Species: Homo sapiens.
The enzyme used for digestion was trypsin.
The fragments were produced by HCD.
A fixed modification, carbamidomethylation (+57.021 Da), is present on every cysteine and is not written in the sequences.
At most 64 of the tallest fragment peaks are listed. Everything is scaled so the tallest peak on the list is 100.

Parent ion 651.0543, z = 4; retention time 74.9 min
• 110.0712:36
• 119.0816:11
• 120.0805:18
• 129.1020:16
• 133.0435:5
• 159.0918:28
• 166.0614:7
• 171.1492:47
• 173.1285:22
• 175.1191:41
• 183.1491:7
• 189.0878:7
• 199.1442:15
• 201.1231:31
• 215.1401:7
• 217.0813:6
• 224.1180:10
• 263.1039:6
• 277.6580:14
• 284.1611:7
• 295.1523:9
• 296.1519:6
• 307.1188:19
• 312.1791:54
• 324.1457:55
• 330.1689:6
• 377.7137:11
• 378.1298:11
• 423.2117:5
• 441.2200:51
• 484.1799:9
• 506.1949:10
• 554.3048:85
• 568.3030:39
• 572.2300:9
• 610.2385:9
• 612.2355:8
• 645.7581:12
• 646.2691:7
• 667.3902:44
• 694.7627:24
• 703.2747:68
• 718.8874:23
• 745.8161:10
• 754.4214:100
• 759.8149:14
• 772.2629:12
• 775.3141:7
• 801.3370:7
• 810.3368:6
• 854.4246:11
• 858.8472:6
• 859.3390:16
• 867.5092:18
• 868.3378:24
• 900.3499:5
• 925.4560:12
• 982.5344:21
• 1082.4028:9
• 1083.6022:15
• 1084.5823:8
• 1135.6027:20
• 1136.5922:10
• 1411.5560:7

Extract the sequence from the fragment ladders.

The precursor ion at m/z 651.0543 carries charge 4+, so its neutral mass is 2600.188 Da.

y-ion ladder, read starting at the C-terminus, from H2O plus a proton (19.018):
y1 175.1191: +156.1013 = R
y2 312.1791: +137.0600 = H
y3 441.2200: +129.0409 = E
y4 554.3048: +113.0848 = L/I
y5 667.3902: +113.0854 = L/I
y6 754.4214: +87.0312 = S
y7 867.5092: +113.0878 = L/I
y8 982.5344: +115.0252 = D
From the last y ion to the whole peptide (MH+): 1618.66 = an unread stretch

Series: b; read from: N-terminus; start: a proton (1.007):
b2 324.1457: +323.1384 = a gap that fits H + W (order open)
b3 484.1799: +160.0342 = C(+57.02)
b4 612.2355: +128.0556 = Q
b5 772.2629: +160.0274 = C(+57.02)
b6 900.3499: +128.0870 = K

Joining the ladders at b 900.3499 and y 982.5344: 719.32 = an unread stretch

From these steps alone: [gap 323.1384]CQCK[gap 719.32]DLSLLEHR. L = Leu or Ile.

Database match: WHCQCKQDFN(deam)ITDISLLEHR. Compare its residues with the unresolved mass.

- WH: calculated 323.138, observed 323.1384
- QDFN(deam)IT: calculated 719.313, observed 719.32
Total: 2600.190 Da calculated, 2600.188 Da from the precursor.

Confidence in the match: 98%
Identified fragments:
m/z 754.42: y6
m/z 554.30: y4
m/z 703.27: b10^2
m/z 324.15: b2
m/z 312.18: y2
m/z 441.22: y3
m/z 667.39: y5
m/z 175.12: y1
m/z 110.07: imm. H
m/z 201.12: internal-IS
m/z 159.09: imm. W
m/z 694.76: b10-NH3^2
m/z 173.13: internal-IS-CO
m/z 982.53: y8
m/z 867.51: y7
m/z 120.08: imm. F
m/z 859.34: b13-NH3^2
m/z 277.66: y4^2
m/z 759.81: b11^2
m/z 772.26: b5
m/z 645.76: b9^2
m/z 377.71: y6^2
m/z 378.13: b5-NH3^2
m/z 506.19: b7-NH3^2
m/z 484.18: b3
m/z 295.15: y2-NH3
m/z 572.23: b8^2
m/z 612.24: b4
m/z 215.14: internal-IT
m/z 189.09: internal-TD-CO
m/z 801.34: b12-H2O^2
m/z 296.15: a2
m/z 263.10: internal-DF
m/z 217.08: internal-TD
m/z 330.17: internal-N(deam)IT
m/z 858.85: b13-H2O^2
m/z 810.34: b12^2
m/z 133.04: imm. C(cam)
m/z 900.35: b6
m/z 423.21: y3-H2O